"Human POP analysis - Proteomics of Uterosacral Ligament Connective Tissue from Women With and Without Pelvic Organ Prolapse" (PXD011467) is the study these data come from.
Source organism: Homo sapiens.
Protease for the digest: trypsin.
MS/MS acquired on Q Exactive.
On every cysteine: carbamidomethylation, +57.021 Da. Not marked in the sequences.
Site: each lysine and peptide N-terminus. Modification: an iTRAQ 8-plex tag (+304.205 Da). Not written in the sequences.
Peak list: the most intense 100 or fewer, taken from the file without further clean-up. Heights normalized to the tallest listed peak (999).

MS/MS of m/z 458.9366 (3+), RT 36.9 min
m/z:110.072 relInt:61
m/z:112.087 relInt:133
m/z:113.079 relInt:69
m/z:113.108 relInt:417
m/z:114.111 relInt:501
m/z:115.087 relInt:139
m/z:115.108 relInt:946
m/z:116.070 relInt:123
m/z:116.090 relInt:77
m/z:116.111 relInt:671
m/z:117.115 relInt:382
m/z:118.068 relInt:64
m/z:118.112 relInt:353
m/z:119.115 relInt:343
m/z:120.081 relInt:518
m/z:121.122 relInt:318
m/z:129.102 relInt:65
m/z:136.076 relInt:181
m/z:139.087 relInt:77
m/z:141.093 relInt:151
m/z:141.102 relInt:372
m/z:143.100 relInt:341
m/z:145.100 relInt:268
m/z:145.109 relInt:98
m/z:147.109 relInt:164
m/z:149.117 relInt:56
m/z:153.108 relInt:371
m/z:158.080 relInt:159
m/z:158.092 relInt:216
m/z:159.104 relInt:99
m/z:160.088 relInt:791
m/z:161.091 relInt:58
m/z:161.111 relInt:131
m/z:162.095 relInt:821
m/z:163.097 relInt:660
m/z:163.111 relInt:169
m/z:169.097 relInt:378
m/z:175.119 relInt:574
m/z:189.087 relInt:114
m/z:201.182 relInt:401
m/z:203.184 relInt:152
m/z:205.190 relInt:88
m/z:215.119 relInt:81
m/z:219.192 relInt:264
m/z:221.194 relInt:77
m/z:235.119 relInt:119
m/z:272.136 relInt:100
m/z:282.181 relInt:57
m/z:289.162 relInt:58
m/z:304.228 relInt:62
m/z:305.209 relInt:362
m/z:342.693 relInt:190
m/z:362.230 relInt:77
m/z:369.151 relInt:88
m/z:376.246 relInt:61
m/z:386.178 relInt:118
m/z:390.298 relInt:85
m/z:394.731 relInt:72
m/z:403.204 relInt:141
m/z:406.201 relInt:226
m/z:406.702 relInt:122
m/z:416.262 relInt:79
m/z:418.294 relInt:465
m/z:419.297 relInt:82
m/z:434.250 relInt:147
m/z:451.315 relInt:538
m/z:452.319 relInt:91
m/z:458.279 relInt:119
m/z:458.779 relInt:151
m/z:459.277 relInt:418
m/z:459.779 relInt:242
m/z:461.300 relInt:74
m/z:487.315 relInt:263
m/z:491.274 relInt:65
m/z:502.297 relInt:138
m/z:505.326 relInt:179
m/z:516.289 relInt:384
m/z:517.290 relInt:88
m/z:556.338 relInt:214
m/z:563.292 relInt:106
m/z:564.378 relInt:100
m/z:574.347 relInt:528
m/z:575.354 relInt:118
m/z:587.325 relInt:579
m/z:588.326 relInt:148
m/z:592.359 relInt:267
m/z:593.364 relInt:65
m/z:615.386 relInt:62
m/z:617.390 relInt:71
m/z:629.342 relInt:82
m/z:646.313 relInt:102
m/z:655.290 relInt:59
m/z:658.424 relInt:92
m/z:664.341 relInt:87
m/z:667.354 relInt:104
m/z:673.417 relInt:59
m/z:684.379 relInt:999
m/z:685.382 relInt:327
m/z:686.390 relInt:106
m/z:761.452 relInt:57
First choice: ISSVPAINNR, probability 99%
PTMs: only the fixed ones | Elemental formula: C52[13C]7H103N18[15N]O18 | Monoisotopic mass: 1373.7934 Da | Error: -3.9 ppm | Matched intensity: 47% | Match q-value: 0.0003 | Protein: Prolargin (PRELP, P51888) | Residues: 303-312 | Measured neutral mass: 1373.788 Da | Residues whose order the peaks leave open: none
Fragment annotation: Imm-R-NH3 112.09 | reporter 113.11 | reporter 114.11 | reporter 115.11 | reporter 116.11 | reporter 117.12 | reporter 118.11 | reporter 119.12 | reporter 121.12 | y1-NH3 158.09 | y1 175.12 | y2-NH3 272.14 | internal PAI 282.18 | y2 289.16 | y6++ 342.69 | y3-NH3 386.18 | a1 390.30 | y3 403.20 | b1 418.29 | b1 M+1 419.30 | b2-H2O 487.32 | b2 505.33 | y4 516.29 | y4 M+1 517.29 | b3-H2O 574.35 | b3-H2O M+1 575.35 | y5 587.33 | y5 M+1 588.33 | b3 592.36 | b3 M+1 593.36 | y6-NH3 667.35 | b4-H2O 673.42 | y6 684.38 | y6 M+1 685.38 | y6 M+2 686.39